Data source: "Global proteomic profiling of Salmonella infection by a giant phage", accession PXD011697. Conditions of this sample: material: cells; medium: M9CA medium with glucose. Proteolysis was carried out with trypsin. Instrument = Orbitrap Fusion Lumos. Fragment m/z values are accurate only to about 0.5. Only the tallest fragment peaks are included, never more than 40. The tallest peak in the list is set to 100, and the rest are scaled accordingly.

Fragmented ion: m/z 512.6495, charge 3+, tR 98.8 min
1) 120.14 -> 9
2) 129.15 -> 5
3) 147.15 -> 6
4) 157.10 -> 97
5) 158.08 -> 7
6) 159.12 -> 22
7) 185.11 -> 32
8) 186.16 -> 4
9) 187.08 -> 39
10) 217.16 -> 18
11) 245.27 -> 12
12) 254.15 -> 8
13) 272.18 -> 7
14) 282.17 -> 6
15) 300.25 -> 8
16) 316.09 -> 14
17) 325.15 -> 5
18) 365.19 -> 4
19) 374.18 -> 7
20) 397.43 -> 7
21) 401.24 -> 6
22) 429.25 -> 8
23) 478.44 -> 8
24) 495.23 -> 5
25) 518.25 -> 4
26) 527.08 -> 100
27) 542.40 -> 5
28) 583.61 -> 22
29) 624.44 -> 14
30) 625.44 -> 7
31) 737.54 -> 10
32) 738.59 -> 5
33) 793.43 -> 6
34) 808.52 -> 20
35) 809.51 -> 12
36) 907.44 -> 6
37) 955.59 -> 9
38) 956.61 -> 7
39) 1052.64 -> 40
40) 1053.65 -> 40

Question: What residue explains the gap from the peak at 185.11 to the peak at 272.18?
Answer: The difference is 87.07, which corresponds to serine (S), residue mass 87.03.

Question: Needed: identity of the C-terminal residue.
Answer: It is lysine (K).

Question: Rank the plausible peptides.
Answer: ALSVIPFALLHNLK
Assignment confidence: 99%
Other candidates: n/a

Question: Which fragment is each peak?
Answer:
- 120.14: Imm-F
- 129.15: y1-H2O
- 147.15: y1
- 157.10: a2
- 185.11: b2
- 254.15: b3-H2O
- 272.18: b3
- 365.19: b7 2+
- 374.18: y3
- 478.44: y8 2+
- 527.08: y9 2+
- 583.61: y10 2+
- 624.44: y5
- 625.44: y5 M+1
- 737.54: y6
- 738.59: y6 M+1
- 808.52: y7
- 809.51: y7 M+1
- 955.59: y8
- 956.61: y8 M+1
- 1052.64: y9

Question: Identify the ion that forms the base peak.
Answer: Ion: y9 2+. m/z: 527.08. Corresponds to the last 9 residues (PFALLHNLK), charge 2+.

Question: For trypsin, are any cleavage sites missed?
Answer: No.

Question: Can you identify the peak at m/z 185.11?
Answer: Identity of m/z 185.11: b2 - the first 2 residues (AL), charge 1+.

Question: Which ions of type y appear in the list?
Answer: y1, y3, y5, y6, y7, y8, y9 and y10.